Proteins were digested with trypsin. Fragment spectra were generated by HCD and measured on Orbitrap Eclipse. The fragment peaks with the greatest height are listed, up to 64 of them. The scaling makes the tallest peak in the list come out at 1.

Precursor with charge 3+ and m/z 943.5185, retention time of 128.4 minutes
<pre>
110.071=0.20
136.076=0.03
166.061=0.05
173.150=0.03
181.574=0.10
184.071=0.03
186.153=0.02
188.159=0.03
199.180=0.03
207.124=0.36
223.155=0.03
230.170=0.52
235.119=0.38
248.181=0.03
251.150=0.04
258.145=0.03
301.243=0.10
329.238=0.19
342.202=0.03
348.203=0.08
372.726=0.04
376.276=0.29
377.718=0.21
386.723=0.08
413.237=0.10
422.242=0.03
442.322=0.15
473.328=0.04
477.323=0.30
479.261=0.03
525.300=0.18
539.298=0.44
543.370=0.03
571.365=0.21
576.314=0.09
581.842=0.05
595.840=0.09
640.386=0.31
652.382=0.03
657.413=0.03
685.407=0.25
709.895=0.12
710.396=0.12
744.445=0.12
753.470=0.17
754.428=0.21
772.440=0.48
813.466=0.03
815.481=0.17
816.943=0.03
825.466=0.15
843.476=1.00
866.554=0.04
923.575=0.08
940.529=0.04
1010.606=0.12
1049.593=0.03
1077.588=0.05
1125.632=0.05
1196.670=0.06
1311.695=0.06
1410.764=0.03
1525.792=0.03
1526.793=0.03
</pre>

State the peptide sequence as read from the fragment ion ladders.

Neutral precursor mass: 2827.534 Da, from m/z 943.5185 at charge 3+.

y series, read from the C-terminus, beginning at water plus a proton (19.018):
y1 376.276: +357.258 = K(+229.16)
y2 477.323: +101.047 = T
y3 640.386: +163.063 = Y
y4 753.470: +113.084 = L/I
y5 866.554: +113.084 = L/I
y6 923.575: +57.021 = G
y7 1010.606: +87.031 = S
y8 1125.632: +115.026 = D
y9 1196.670: +71.038 = A
y10 1311.695: +115.025 = D
y11 1410.764: +99.069 = V
y12 1525.792: +115.028 = D
Step from the last y ion to MH+: 1302.75 = residues left unassigned

b-ion series, N-terminus onward, starting at 1.007 (a proton):
b1 329.238: +328.231 = V with the terminal +229.16
b2 442.322: +113.084 = L/I
b3 571.365: +129.043 = E
b4 685.407: +114.042 = N
b5 772.440: +87.033 = S
b6 843.476: +71.036 = A
b7 940.529: +97.053 = P
b8 1077.588: +137.059 = H

The complement of y 1525.792 lies 226.17 from b 1077.588: perhaps L/I + L/I

So far the sequence reads [+229.1629]-VLENSAPH{226.17}DVDADSGLLYTK[+229.1629], with masses in place of the unread parts. Mass does not tell L from I, so L stands for either.

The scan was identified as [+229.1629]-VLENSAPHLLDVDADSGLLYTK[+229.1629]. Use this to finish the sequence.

LL weighs 226.168, for the gap of 226.17.
Total: 2827.537 Da calculated, 2827.534 Da from the precursor.

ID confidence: confident
Assigned peaks: 110.071 (H immonium) | 136.076 (Y immonium) | 207.124 (PH-CO internal) | 223.155 (HL-CO internal) | 230.170 (intact tag) | 235.119 (PH internal) | 251.150 (HL internal) | 258.145 (SGL internal) | 301.243 (a1) | 329.238 (b1) | 342.202 (LLD internal) | 348.203 (PHL internal) | 376.276 (y1) | 442.322 (b2) | 477.323 (y2) | 479.261 (HLLD internal) | 539.298 (b8²⁺) | 543.370 (a3) | 571.365 (b3) | 576.314 (PHLLD internal) | 595.840 (b9²⁺) | 640.386 (y3) | 652.382 (b10²⁺) | 657.413 (a4) | 685.407 (b4) | 709.895 (b11²⁺) | 710.396 (b11²⁺ 13C) | 744.445 (a5) | 753.470 (y4) | 754.428 (b5-H2O) | 772.440 (b5) | 815.481 (a6) | 816.943 (b13²⁺) | 825.466 (b6-H2O) | 843.476 (b6) | 866.554 (y5) | 923.575 (y6) | 940.529 (b7) | 1010.606 (y7) | 1049.593 (a8) | 1077.588 (b8) | 1125.632 (y8) | 1196.670 (y9) | 1311.695 (y10) | 1410.764 (y11) | 1525.792 (y12) | 1526.793 (y12 13C)